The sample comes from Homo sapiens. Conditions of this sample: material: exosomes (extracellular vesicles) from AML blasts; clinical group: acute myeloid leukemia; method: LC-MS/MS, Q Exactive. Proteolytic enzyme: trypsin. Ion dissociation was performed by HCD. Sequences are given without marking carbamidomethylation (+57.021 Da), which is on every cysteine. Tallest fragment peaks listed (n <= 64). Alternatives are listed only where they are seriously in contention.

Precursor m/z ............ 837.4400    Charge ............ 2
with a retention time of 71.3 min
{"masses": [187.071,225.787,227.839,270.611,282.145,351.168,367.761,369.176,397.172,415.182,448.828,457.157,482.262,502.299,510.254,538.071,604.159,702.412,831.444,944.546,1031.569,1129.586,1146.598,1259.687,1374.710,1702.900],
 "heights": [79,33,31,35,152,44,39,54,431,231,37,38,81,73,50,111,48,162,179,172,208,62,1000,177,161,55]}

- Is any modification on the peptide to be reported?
  Yes: deamidation on N6.

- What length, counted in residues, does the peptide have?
  It has 16 residues.

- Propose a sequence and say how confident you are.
  - EGLDIN(+0.98)SLESLGQGIK (0.99)

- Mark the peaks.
  * 502.30 = y5
* 702.41 = y7
* 831.44 = y8
* 944.55 = y9
* 1031.57 = y10
* 1146.60 = y11
* 1259.69 = y12
* 1374.71 = y13
* 187.07 = b2
* 415.18 = b4
* 1129.59 = y11-NH3
* 282.15 = b3-H2O
* 397.17 = b4-H2O
* 510.25 = b5-H2O

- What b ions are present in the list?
  b2 and b4.

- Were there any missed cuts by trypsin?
  Missed sites: 0.